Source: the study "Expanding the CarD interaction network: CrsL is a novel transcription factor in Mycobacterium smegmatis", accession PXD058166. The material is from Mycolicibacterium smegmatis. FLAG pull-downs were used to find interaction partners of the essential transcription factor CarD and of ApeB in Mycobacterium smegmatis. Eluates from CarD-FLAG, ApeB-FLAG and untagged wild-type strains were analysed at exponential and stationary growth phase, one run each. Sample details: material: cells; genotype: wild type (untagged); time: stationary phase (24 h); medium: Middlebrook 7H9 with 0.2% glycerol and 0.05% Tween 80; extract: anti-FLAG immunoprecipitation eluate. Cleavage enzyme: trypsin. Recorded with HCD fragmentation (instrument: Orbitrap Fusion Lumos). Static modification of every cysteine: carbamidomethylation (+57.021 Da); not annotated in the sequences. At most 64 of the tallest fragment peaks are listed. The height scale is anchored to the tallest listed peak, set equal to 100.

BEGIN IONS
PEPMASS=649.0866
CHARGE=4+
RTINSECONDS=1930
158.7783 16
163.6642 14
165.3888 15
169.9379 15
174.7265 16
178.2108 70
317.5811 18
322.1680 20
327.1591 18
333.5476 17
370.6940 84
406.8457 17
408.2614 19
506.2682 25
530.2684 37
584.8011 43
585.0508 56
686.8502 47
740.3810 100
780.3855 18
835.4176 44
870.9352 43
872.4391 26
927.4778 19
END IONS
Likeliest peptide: TGVHATGQVAHVDVPAEALPHAYPR
Match confidence: 0.90
Other candidates: nothing close
Elemental formula: C115H177N35O34 | Monoisotopic mass: 2592.3197 Da | Mass error: -0.9 ppm | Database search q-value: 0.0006 | Protein's organism: Mycolicibacterium smegmatis | Neutral mass: 2592.317 Da | Specificity: one end was not made by the enzyme | Stretches of unproven order: T1-V3, H4-H11, V12-V14, P15-E17, A22-R25
Fragment ions:
mz,ion
322.17,y5^2+
370.69,y6^2+
506.27,y4
530.27,b11^2+
584.80,y22^4+
585.05,y22^4+ isotope
686.85,b14^2+
740.38,y6
835.42,b17^2+
870.94,b18^2+
927.48,b19^2+